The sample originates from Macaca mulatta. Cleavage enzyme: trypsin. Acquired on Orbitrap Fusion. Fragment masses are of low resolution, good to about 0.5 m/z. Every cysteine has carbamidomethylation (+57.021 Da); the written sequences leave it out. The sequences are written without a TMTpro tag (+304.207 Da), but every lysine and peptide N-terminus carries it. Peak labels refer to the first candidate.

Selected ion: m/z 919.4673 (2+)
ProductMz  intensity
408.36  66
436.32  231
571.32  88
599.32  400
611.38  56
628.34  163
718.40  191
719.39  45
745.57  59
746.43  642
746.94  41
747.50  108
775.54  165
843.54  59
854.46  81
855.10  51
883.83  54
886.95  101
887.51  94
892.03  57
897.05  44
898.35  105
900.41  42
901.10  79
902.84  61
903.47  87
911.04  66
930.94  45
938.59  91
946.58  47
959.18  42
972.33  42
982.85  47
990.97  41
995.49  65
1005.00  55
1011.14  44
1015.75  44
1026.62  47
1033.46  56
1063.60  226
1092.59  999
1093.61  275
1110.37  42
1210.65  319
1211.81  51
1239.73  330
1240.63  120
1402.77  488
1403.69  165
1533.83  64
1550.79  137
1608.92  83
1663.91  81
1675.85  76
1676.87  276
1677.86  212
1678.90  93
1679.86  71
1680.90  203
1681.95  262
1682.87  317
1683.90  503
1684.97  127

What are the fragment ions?
* 628.34 = y5
* 775.54 = y6
* 938.59 = y7
* 995.49 = y8
* 1092.59 = y9
* 1239.73 = y10
* 1402.77 = y11
* 436.32 = b1
* 599.32 = b2
* 746.43 = b3
* 843.54 = b4
* 900.41 = b5
* 1063.60 = b6
* 1210.65 = b7
* 1550.79 = b10
* 1663.91 = b11
* 1533.83 = b10-NH3
* 408.36 = a1
* 571.32 = a2
* 718.40 = a3
* 1093.61 = y9 isotope
* 1211.81 = b7 isotope
* 1240.63 = y10 isotope

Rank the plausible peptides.
MYFPGYFPNELR
Posterior probability: 0.99
Competing matches: nothing close

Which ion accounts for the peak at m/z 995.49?
You are looking at y8 at m/z 995.49, which corresponds to the last 8 residues (GYFPNELR), charge 1+.

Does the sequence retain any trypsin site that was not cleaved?
No missed cleavages.

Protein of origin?
IZUMO family member 4 (IZUMO4, F6RDJ1), residues 96 to 107.